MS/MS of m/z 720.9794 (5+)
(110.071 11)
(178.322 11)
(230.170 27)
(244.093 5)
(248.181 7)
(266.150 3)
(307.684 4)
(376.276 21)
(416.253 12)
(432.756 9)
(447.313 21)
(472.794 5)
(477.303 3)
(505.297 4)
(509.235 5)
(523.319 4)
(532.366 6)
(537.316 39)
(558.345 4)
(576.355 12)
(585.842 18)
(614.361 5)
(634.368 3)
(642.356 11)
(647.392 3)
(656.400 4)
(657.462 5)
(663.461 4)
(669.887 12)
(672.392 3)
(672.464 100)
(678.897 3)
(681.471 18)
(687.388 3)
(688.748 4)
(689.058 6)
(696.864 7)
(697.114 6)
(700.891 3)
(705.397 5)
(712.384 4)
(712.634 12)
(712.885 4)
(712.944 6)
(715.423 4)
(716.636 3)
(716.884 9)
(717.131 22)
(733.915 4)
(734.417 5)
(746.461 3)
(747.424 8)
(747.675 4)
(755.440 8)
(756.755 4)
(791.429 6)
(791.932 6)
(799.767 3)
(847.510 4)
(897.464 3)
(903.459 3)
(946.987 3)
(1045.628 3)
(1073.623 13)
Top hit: [+229.1629]-K[+229.1629]EDLEPPAQDQEAK[+229.1629]EQEENEEAK[+229.1629]
Assignment confidence: firm, 99%
PTMs: a TMT 6/10/11-plex tag on the N-terminus, a TMT 6/10/11-plex tag on K1, a TMT 6/10/11-plex tag on K14 and a TMT 6/10/11-plex tag on K23
Elemental formula: C142[13C]16H254N34[15N]4O56
Monoisotopic mass: 3599.8614 Da
Precursor error: -0.2 ppm
Bond coverage: 12 of 22
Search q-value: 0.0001
Source protein: Gamma-synuclein (Sncg, Q9Z0F7)
Species: Mus musculus
Stretches of unproven order: K1-D3, Q11-N19
What each peak is:
(110.071 11) [none]
(178.322 11) [none]
(230.170 27) [cleaved tag]
(244.093 5) [none]
(248.181 7) [none]
(266.150 3) [PPA internal]
(307.684 4) [none]
(376.276 21) [y1]
(416.253 12) [b3²⁺]
(432.756 9) [none]
(447.313 21) [y2]
(472.794 5) [b4²⁺]
(477.303 3) [none]
(505.297 4) [none]
(509.235 5) [PPAQD internal]
(523.319 4) [none]
(532.366 6) [none]
(537.316 39) [b5²⁺]
(558.345 4) [y3-H2O]
(576.355 12) [y3]
(585.842 18) [b6²⁺]
(614.361 5) [none]
(634.368 3) [b7²⁺]
(642.356 11) [none]
(647.392 3) [none]
(656.400 4) [none]
(657.462 5) [none]
(663.461 4) [none]
(669.887 12) [b8²⁺]
(672.392 3) [none]
(672.464 100) [none]
(678.897 3) [none]
(681.471 18) [none]
(687.388 3) [y4-H2O]
(688.748 4) [none]
(689.058 6) [none]
(696.864 7) [none]
(697.114 6) [none]
(700.891 3) [none]
(705.397 5) [y4]
(712.384 4) [none]
(712.634 12) [none]
(712.885 4) [none]
(712.944 6) [none]
(715.423 4) [none]
(716.636 3) [none]
(716.884 9) [none]
(717.131 22) [none]
(733.915 4) [b9²⁺]
(734.417 5) [b9²⁺ M+1]
(746.461 3) [none]
(747.424 8) [none]
(747.675 4) [none]
(755.440 8) [none]
(756.755 4) [none]
(791.429 6) [b10²⁺]
(791.932 6) [b10²⁺ M+1]
(799.767 3) [none]
(847.510 4) [none]
(897.464 3) [none]
(903.459 3) [none]
(946.987 3) [b13-NH3²⁺]
(1045.628 3) [a5]
(1073.623 13) [b5]

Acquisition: The sample was taken from Mus musculus. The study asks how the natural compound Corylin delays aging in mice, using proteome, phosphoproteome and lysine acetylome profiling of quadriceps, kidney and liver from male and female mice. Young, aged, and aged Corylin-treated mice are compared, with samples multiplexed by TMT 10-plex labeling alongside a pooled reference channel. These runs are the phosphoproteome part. The sample: strain: C57BL/6J; material: quadriceps muscle; extract: TiO2 phosphopeptide enrichment (acetyl-lysine flow-through); sex: male; mixed groups: young, aged, aged + Corylin, pooled reference. The digestion used trypsin. The mass spectrometer used for acquisition was Orbitrap Fusion Lumos.